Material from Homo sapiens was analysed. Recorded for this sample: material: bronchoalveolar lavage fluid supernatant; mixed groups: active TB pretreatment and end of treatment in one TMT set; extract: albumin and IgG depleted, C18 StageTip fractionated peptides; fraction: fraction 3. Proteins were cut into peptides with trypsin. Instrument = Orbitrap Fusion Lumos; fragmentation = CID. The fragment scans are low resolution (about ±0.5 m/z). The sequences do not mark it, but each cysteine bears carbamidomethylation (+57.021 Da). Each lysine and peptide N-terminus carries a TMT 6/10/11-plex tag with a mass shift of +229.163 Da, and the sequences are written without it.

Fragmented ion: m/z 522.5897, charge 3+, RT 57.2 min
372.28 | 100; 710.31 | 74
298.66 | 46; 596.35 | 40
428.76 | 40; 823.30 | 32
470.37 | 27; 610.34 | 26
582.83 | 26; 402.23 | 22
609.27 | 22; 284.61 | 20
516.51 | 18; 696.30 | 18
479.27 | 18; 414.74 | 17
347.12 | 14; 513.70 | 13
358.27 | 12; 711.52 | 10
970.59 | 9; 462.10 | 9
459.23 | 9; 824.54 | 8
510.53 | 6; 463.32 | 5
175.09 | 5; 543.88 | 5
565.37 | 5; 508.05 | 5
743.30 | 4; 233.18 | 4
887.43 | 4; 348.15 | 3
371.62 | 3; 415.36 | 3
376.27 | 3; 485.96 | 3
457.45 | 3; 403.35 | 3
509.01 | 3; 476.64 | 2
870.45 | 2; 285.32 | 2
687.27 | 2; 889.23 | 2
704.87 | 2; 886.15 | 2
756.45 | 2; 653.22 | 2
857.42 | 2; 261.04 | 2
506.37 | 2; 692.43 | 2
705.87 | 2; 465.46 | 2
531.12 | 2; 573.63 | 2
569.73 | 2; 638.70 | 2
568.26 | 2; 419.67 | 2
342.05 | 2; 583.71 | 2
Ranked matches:
1. GDGHFITFDGDR [99%]
Modified residues: only the fixed ones | Chemical formula: C66[13C]4H101N18[15N]O22 | Calculated monoisotopic mass: 1564.7473 Da | Precursor mass error: -0.0 ppm | Explained intensity: 77% | Backbone bonds with an ion: 9 of 11 | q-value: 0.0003 | From protein: Mucin-5B (MUC5B, Q9HC84) | Location: 899-910 | Protein's organism: Homo sapiens | Termini: one end was not made by the enzyme | Stretches of unproven order: G1-D2, G10-D11
Peak assignments:
372.28 | 100 (b5^2+); 710.31 | 74 (y6)
298.66 | 46 (b4^2+); 596.35 | 40 (b4)
428.76 | 40 (b6^2+); 823.30 | 32 (y7)
470.37 | 27 (b7-18^2+); 610.34 | 26 (b9^2+)
582.83 | 26 (y10^2+); 402.23 | 22 (b2)
609.27 | 22 (y5); 284.61 | 20 (?)
516.51 | 18 (precursor-18^3+); 696.30 | 18 (b11^2+)
479.27 | 18 (b7^2+); 414.74 | 17 (?)
347.12 | 14 (y3); 513.70 | 13 (?)
358.27 | 12 (?); 711.52 | 10 (?)
970.59 | 9 (y8); 462.10 | 9 (y4)
459.23 | 9 (b3); 824.54 | 8 (?)
510.53 | 6 (?); 463.32 | 5 (?)
175.09 | 5 (y1); 543.88 | 5 (b8-18^2+)
565.37 | 5 (?); 508.05 | 5 (?)
743.30 | 4 (b5); 233.18 | 4 (?)
887.43 | 4 (?); 348.15 | 3 (?)
371.62 | 3 (?); 415.36 | 3 (?)
376.27 | 3 (?); 485.96 | 3 (y8^2+)
457.45 | 3 (?); 403.35 | 3 (b2 isotope)
509.01 | 3 (?); 476.64 | 2 (?)
870.45 | 2 (?); 285.32 | 2 (?)
687.27 | 2 (b11-18^2+); 889.23 | 2 (?)
704.87 | 2 (?); 886.15 | 2 (?)
756.45 | 2 (?); 653.22 | 2 (?)
857.42 | 2 (?); 261.04 | 2 (?)
506.37 | 2 (?); 692.43 | 2 (?)
705.87 | 2 (?); 465.46 | 2 (?)
531.12 | 2 (?); 573.63 | 2 (?)
569.73 | 2 (?); 638.70 | 2 (?)
568.26 | 2 (?); 419.67 | 2 (?)
342.05 | 2 (?); 583.71 | 2 (?)